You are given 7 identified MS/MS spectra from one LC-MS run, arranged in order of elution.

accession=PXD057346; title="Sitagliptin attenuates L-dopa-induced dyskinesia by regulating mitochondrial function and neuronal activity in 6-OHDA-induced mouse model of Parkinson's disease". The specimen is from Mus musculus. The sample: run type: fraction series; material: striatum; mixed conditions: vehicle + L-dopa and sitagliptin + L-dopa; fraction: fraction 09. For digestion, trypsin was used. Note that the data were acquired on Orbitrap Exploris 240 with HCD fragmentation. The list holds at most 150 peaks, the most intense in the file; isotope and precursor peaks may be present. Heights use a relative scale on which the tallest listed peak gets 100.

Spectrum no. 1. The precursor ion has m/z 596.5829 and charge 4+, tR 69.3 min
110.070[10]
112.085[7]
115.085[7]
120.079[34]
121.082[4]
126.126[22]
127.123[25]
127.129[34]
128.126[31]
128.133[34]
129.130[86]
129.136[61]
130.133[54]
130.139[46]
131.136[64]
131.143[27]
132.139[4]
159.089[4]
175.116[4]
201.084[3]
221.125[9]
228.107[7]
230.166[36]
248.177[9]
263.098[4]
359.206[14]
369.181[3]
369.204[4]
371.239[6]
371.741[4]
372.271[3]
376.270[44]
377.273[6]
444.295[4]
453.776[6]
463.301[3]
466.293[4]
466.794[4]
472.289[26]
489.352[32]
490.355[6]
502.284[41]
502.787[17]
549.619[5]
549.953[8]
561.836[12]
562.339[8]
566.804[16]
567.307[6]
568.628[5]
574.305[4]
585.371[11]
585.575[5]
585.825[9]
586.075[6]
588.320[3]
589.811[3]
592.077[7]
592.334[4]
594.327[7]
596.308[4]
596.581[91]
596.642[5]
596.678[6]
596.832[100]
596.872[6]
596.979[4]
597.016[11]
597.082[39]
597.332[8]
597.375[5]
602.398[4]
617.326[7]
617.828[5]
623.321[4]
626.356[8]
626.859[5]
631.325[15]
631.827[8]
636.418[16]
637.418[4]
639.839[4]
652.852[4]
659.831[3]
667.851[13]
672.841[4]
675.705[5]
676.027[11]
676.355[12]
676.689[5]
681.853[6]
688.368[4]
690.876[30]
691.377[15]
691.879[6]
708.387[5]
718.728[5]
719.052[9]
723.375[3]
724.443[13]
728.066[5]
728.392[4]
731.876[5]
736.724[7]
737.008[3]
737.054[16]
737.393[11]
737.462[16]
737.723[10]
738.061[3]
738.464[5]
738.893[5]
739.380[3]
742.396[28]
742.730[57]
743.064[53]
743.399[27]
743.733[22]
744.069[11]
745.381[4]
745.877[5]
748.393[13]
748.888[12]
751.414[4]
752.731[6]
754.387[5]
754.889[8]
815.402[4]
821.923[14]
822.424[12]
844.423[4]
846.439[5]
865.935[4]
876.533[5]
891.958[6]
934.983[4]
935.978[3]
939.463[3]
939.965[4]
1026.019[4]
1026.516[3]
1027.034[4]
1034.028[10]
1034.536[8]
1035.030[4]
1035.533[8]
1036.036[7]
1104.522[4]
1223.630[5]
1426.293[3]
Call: (tmt)-ELIRFDEETQRTFLK(tmt) (0.99)
Protein match: LIM domain kinase 1 (Limk1, P53668); Organism: Mus musculus
Peak assignments:
  376.270 y1
  489.352 y2
  636.418 y3
  737.462 y4
  561.836 y7++
  626.356 y8++
  690.876 y9++
  748.393 y10++
  821.923 y11++
  675.705 y14+++
  359.206 b1
  472.289 b2
  585.371 b3
  371.239 b4++
  502.284 b6++
  566.804 b7++
  631.325 b8++
  681.853 b9++
  745.877 b10++
  549.619 b11+++
  876.533 y5-NH3
  739.380 y10-H2O++
  724.443 b4-NH3
  672.841 b9-H2O++
  865.935 b12-NH3++
  939.463 b13-NH3++
  444.295 a2
  592.077 precursor-H2O++++
  596.581 precursor++++
  263.098 internal-FD
  112.085 imm. R-NH3
  120.079 imm. F
  230.166 tag ion
  126.126 reporter ion
  127.123 reporter ion
  127.129 reporter ion
  128.126 reporter ion
  128.133 reporter ion
  129.130 reporter ion
  129.136 reporter ion
  130.133 reporter ion
  130.139 reporter ion
  131.136 reporter ion
  131.143 reporter ion
  121.082 imm. F 13C
  132.139 reporter ion 13C
  371.741 b4++ 13C
  377.273 y1 13C
  490.355 y2 13C
  502.787 b6++ 13C
  549.953 b11+++ 13C
  562.339 y7++ 13C
  567.307 b7++ 13C
  596.832 precursor++++ 13C
  626.859 y8++ 13C
  631.827 b8++ 13C
  637.418 y3 13C
  691.377 y9++ 13C
  691.879 y9++ 13C2
  738.464 y4 13C
  748.888 y10++ 13C
  822.424 y11++ 13C
  939.965 b13-NH3++ 13C

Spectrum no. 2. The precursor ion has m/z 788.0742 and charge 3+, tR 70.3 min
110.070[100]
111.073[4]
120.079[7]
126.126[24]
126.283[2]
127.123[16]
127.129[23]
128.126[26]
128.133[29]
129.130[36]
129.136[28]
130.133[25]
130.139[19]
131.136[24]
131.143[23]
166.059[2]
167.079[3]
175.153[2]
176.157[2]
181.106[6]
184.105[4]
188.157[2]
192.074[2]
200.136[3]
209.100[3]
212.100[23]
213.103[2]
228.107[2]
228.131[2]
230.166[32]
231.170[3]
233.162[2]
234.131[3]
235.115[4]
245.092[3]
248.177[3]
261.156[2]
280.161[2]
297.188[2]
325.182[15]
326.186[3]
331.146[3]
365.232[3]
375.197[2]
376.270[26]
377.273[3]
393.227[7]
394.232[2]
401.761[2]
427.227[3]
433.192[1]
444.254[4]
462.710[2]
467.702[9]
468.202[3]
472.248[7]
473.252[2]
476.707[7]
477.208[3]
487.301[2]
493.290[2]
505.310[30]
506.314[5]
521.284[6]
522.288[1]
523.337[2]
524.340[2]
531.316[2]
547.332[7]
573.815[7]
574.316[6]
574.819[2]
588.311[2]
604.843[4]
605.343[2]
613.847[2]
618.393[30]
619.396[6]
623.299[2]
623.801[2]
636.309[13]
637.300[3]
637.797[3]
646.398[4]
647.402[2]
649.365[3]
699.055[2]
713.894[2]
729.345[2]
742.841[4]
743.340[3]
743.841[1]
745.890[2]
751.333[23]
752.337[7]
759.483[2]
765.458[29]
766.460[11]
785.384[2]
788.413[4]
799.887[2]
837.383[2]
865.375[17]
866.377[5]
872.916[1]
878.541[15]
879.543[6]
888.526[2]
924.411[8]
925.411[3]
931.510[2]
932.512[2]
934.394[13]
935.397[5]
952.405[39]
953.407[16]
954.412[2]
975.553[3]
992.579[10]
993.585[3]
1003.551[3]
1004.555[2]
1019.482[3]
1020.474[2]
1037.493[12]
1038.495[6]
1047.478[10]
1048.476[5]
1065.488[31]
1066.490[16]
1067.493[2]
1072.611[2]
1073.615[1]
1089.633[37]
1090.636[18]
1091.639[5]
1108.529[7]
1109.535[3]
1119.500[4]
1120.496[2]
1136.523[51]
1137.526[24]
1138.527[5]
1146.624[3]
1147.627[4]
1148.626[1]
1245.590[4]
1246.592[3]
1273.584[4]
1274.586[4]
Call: (tmt)-YQDDNSLAHPNLFIEK(tmt) (0.99)
Protein match: Serine/Arginine-related protein 53 (Rsrc1, Q9DBU6); Organism: Mus musculus
Peak assignments:
  376.270 y1
  505.310 y2
  618.393 y3
  765.458 y4
  878.541 y5
  992.579 y6
  1089.633 y7
  613.847 y8++
  649.365 y9++
  393.227 b1
  521.284 b2
  636.309 b3
  751.333 b4
  865.375 b5
  952.405 b6
  1065.488 b7
  1136.523 b8
  1273.584 b9
  637.300 b9++
  742.841 b11++
  872.916 b13++
  487.301 y2-H2O
  975.553 y6-NH3
  1072.611 y7-NH3
  604.843 y8-H2O++
  934.394 b6-H2O
  1047.478 b7-H2O
  1119.500 b8-NH3
  365.232 a1
  493.290 a2
  837.383 a5
  924.411 a6
  1037.493 a7
  1108.529 a8
  1245.590 a9
  181.106 internal-AH-CO
  184.105 internal-PN-CO
  200.136 internal-NL-CO
  209.100 internal-AH
  212.100 internal-PN
  228.131 internal-NL
  233.162 internal-LF-CO
  235.115 internal-HP
  261.156 internal-LF
  325.182 internal-PNL
  375.197 internal-NLF
  472.248 internal-PNLF
  110.070 imm. H
  120.079 imm. F
  230.166 tag ion
  126.126 reporter ion
  127.123 reporter ion
  127.129 reporter ion
  128.126 reporter ion
  128.133 reporter ion
  129.130 reporter ion
  129.136 reporter ion
  130.133 reporter ion
  130.139 reporter ion
  131.136 reporter ion
  131.143 reporter ion
  111.073 imm. H 13C
  213.103 internal-PN 13C
  231.170 tag ion 13C
  326.186 internal-PNL 13C
  377.273 y1 13C
  394.232 b1 13C
  473.252 internal-PNLF 13C
  506.314 y2 13C
  522.288 b2 13C
  605.343 y8-H2O++ 13C
  619.396 y3 13C
  637.797 b9++ 13C
  743.340 b11++ 13C
  743.841 b11++ 13C2
  752.337 b4 13C
  766.460 y4 13C
  866.377 b5 13C
  879.543 y5 13C
  925.411 a6 13C
  935.397 b6-H2O 13C
  953.407 b6 13C
  954.412 b6 13C2
  993.585 y6 13C
  1038.495 a7 13C
  1048.476 b7-H2O 13C
  1066.490 b7 13C
  1067.493 b7 13C2
  1073.615 y7-NH3 13C
  1090.636 y7 13C
  1091.639 y7 13C2
  1109.535 a8 13C
  1120.496 b8-NH3 13C
  1137.526 b8 13C
  1138.527 b8 13C2
  1246.592 a9 13C
  1274.586 b9 13C
Likely interfering peptide: (tmt)-VK(tmt)DTEDVPM(ox)ILVGNK(tmt) (3+, m/z 787.78): y3 547.332, y4 646.398, y5 759.483, b6 1146.624

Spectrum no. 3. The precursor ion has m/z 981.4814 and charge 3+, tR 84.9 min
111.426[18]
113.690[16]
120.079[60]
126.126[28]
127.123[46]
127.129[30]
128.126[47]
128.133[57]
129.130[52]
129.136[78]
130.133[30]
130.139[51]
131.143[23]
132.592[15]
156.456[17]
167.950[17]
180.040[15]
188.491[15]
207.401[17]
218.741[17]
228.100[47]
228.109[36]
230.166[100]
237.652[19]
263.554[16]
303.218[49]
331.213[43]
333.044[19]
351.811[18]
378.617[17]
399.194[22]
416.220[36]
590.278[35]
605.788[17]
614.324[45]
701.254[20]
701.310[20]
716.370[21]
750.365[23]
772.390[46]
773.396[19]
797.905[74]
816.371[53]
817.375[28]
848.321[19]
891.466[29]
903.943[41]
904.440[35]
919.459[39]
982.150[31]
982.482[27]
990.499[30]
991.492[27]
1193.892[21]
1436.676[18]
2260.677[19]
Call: (tmt)-TPADTGFAFPDWAYK(tmt)PESSPGSR (0.90)
Protein match: ETS domain-containing transcription factor ERF (Erf, P70459); Organism: Mus musculus
Peak assignments:
  416.220 y4
  590.278 y6
  816.371 y8
  331.213 b1
  614.324 b4
  772.390 b6
  919.459 b7
  990.499 b8
  399.194 y4-NH3
  701.310 y7-H2O
  303.218 a1
  891.466 a7
  120.079 imm. F
  230.166 tag ion
  126.126 reporter ion
  127.123 reporter ion
  127.129 reporter ion
  128.126 reporter ion
  128.133 reporter ion
  129.130 reporter ion
  129.136 reporter ion
  130.133 reporter ion
  130.139 reporter ion
  131.143 reporter ion
  773.396 b6 13C
  817.375 y8 13C

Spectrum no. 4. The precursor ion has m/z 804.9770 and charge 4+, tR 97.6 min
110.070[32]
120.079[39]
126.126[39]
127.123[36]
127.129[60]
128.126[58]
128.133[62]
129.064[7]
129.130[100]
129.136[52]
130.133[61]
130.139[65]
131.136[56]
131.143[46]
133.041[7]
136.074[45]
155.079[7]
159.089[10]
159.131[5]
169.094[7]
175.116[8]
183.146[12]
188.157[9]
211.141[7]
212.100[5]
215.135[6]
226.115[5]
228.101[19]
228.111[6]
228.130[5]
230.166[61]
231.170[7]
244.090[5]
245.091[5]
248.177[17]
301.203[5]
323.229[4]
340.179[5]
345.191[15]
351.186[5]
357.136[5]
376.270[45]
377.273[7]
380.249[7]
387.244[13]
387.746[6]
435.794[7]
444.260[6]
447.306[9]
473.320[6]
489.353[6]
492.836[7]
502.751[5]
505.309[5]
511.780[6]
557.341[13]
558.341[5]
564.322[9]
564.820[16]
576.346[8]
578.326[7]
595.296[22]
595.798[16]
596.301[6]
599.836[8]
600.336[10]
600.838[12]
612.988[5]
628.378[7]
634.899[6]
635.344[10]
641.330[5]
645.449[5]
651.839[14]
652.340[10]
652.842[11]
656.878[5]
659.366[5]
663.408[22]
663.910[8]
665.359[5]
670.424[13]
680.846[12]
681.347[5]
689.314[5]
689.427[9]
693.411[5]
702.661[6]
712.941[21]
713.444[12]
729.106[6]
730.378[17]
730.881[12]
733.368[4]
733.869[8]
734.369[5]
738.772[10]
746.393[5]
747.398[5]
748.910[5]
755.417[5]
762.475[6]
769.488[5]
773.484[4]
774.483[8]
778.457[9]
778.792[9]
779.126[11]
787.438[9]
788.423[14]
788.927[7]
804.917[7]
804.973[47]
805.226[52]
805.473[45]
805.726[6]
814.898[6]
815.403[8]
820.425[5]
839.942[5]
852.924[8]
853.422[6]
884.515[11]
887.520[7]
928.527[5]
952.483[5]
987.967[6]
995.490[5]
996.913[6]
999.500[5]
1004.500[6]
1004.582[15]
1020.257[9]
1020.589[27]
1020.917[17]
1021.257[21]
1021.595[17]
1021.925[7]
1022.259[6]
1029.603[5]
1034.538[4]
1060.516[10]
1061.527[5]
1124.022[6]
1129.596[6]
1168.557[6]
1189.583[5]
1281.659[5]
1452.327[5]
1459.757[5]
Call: (tmt)-DVIIVDSGK(tmt)IEVEK(tmt)PFAIAK(tmt)E (0.99)
Protein match: Peptidyl-prolyl cis-trans isomerase B (Ppib, P24369); Organism: Mus musculus
Peak assignments:
  505.309 y2
  576.346 y3
  689.427 y4
  1004.582 y7
  778.457 y15+++
  887.520 y18+++
  345.191 b1
  444.260 b2
  557.341 b3
  670.424 b4
  769.488 b5
  884.515 b6
  693.411 b9++
  928.527 b13++
  804.973 precursor++++
  120.079 imm. F
  230.166 tag ion
  126.126 reporter ion
  127.123 reporter ion
  127.129 reporter ion
  128.126 reporter ion
  128.133 reporter ion
  129.130 reporter ion
  129.136 reporter ion
  130.133 reporter ion
  130.139 reporter ion
  131.136 reporter ion
  131.143 reporter ion
  231.170 tag ion 13C
  558.341 b3 13C
  778.792 y15+++ 13C
  779.126 y15+++ 13C2
  805.226 precursor++++ 13C
  805.473 precursor++++ 13C2
  805.726 precursor++++ 13C3

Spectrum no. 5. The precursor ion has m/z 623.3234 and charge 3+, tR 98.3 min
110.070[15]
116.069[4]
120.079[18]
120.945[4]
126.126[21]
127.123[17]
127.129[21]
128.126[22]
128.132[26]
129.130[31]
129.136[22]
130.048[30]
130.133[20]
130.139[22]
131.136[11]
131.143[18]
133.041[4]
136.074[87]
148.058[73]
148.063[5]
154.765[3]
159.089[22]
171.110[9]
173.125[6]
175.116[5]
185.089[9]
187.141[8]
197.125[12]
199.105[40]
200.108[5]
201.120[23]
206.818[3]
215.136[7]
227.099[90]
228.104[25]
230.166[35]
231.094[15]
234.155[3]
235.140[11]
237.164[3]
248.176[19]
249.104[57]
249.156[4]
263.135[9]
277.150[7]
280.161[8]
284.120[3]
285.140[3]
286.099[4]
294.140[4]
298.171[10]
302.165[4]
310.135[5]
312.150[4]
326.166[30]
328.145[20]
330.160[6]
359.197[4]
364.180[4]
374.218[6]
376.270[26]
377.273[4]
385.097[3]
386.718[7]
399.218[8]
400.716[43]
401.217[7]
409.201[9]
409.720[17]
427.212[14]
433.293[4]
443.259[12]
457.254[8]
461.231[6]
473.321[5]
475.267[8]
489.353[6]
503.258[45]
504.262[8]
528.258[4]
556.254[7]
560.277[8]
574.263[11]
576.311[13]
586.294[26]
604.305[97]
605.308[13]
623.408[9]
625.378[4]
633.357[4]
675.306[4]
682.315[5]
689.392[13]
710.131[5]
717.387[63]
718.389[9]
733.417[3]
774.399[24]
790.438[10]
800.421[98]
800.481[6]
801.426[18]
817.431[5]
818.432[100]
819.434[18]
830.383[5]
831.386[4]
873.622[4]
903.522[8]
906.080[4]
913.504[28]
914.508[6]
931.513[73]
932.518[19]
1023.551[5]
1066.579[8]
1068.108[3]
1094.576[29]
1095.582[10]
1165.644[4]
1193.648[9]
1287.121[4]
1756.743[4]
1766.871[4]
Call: (tmt)-GSETLTLYVTPEVTE (0.99)
Protein match: Serine protease HTRA2, mitochondrial (Htra2, Q9JIY5); Organism: Mus musculus
Peak assignments:
  148.058 y1
  249.104 y2
  574.263 y5
  675.306 y6
  374.218 b2
  503.258 b3
  604.305 b4
  717.387 b5
  818.432 b6
  931.513 b7
  1094.576 b8
  1193.648 b9
  130.048 y1-H2O
  231.094 y2-H2O
  330.160 y3-H2O
  556.254 y5-H2O
  586.294 b4-H2O
  800.421 b6-H2O
  913.504 b7-H2O
  475.267 a3
  576.311 a4
  689.392 a5
  790.438 a6
  903.522 a7
  1066.579 a8
  1165.644 a9
  171.110 internal-TP-CO
  173.125 internal-VT-CO
  187.141 internal-TL-CO
  197.125 internal-TL-H2O
  199.105 internal-TP
  201.120 internal-VT
  215.136 internal-TL
  227.099 internal-PE
  235.140 internal-YV-CO
  249.156 internal-LY-CO
  263.135 internal-YV
  277.150 internal-LY
  280.161 internal-VTP-H2O
  298.171 internal-VTP
  310.135 internal-TPE-H2O
  326.166 internal-PEV
  328.145 internal-TPE
  364.180 internal-YVT
  427.212 internal-VTPE
  461.231 internal-YVTP
  136.074 imm. Y
  230.166 tag ion
  126.126 reporter ion
  127.123 reporter ion
  127.129 reporter ion
  128.126 reporter ion
  128.132 reporter ion
  129.130 reporter ion
  129.136 reporter ion
  130.133 reporter ion
  130.139 reporter ion
  131.136 reporter ion
  131.143 reporter ion
  200.108 internal-TP 13C
  228.104 internal-PE 13C
  504.262 b3 13C
  605.308 b4 13C
  718.389 b5 13C
  801.426 b6-H2O 13C
  819.434 b6 13C
  914.508 b7-H2O 13C
  932.518 b7 13C
  1095.582 b8 13C

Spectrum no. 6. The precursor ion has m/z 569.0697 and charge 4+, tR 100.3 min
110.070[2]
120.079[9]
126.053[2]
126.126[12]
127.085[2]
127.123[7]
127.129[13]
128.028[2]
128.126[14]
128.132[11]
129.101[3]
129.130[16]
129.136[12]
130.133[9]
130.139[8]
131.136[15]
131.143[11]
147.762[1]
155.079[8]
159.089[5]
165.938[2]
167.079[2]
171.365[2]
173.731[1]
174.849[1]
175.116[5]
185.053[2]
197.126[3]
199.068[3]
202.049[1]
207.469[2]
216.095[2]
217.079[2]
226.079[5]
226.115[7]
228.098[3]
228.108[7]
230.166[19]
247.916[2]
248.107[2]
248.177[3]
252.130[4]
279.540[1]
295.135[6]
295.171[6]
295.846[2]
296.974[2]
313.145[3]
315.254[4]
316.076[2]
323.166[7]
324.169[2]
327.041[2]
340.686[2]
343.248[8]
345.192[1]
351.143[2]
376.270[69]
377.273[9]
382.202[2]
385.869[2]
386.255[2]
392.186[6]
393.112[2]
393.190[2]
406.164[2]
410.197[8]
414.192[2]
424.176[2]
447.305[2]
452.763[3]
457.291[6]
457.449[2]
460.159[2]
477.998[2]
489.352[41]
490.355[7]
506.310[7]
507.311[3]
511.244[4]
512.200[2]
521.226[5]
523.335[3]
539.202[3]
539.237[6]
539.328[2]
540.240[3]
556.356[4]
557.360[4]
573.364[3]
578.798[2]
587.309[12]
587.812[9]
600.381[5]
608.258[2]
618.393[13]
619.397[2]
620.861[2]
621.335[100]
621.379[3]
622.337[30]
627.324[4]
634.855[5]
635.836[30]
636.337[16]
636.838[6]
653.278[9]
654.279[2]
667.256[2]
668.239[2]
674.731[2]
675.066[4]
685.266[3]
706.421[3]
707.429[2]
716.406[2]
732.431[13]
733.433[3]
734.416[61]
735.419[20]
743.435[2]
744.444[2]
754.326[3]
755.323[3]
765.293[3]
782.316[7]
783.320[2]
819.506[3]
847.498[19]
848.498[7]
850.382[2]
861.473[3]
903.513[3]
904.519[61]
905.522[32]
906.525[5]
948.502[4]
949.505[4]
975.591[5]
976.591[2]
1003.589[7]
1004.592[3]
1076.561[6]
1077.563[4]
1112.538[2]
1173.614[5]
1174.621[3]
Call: (tmt)-LYDILGVPPGASENELK(tmt) (0.99)
Protein match: DnaJ homolog subfamily A member 2 (Dnaja2, Q9QYJ0); Organism: Mus musculus
Peak assignments:
  376.270 y1
  489.352 y2
  618.393 y3
  732.431 y4
  861.473 y5
  948.502 y6
  1076.561 y8
  1173.614 y9
  587.309 y9++
  635.836 y10++
  343.248 b1
  506.310 b2
  621.335 b3
  734.416 b4
  847.498 b5
  904.519 b6
  1003.589 b7
  600.381 y3-H2O
  578.798 y9-NH3++
  627.324 y10-NH3++
  716.406 b4-H2O
  315.254 a1
  706.421 a4
  819.506 a5
  975.591 a7
  127.085 internal-PG-CO
  155.079 internal-PG
  197.126 internal-VP
  199.068 internal-SE-H2O
  216.095 internal-GAS
  217.079 internal-SE
  226.115 internal-PGA
  252.130 internal-PPG
  313.145 internal-PGAS
  323.166 internal-PPGA
  410.197 internal-PPGAS
  460.159 internal-SENE
  539.237 internal-PPGASE
  230.166 tag ion
  126.126 reporter ion
  127.123 reporter ion
  127.129 reporter ion
  128.126 reporter ion
  128.132 reporter ion
  129.130 reporter ion
  129.136 reporter ion
  130.133 reporter ion
  130.139 reporter ion
  131.136 reporter ion
  131.143 reporter ion
  324.169 internal-PPGA 13C
  377.273 y1 13C
  490.355 y2 13C
  507.311 b2 13C
  540.240 internal-PPGASE 13C
  587.812 y9++ 13C
  619.397 y3 13C
  622.337 b3 13C
  636.337 y10++ 13C
  636.838 y10++ 13C2
  707.429 a4 13C
  733.433 y4 13C
  735.419 b4 13C
  848.498 b5 13C
  905.522 b6 13C
  906.525 b6 13C2
  949.505 y6 13C
  976.591 a7 13C
  1004.592 b7 13C
  1077.563 y8 13C
  1174.621 y9 13C

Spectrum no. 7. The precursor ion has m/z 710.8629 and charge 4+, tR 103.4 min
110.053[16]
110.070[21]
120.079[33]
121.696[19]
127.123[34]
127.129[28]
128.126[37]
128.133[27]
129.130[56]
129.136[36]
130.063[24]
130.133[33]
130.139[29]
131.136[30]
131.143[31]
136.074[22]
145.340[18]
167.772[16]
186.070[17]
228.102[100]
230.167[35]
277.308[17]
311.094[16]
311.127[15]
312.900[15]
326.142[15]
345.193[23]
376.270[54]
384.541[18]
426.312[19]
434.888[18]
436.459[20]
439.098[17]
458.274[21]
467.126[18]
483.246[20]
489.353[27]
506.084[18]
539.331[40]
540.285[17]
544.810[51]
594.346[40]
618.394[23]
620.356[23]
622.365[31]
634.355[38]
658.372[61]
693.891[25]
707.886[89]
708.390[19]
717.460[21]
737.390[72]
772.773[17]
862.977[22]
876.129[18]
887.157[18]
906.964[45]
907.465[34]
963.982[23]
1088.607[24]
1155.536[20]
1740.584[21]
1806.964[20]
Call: (tmt)-DLLQVSRPEFPWDNIDM(ox)YK(tmt) (0.90)
Protein match: Proenkephalin-A (Penk, P22005); Organism: Mus musculus
Peak assignments:
  376.270 y1
  539.331 y2
  345.193 b1
  458.274 b2
  634.355 b9++
  707.886 b10++
  906.964 b13++
  963.982 b14++
  622.365 y3-CH4SO
  737.390 y4-CH4SO
  120.079 imm. F
  136.074 imm. Y
  230.167 tag ion
  127.123 reporter ion
  127.129 reporter ion
  128.126 reporter ion
  128.133 reporter ion
  129.130 reporter ion
  129.136 reporter ion
  130.133 reporter ion
  130.139 reporter ion
  131.136 reporter ion
  131.143 reporter ion
  708.390 b10++ 13C
  907.465 b13++ 13C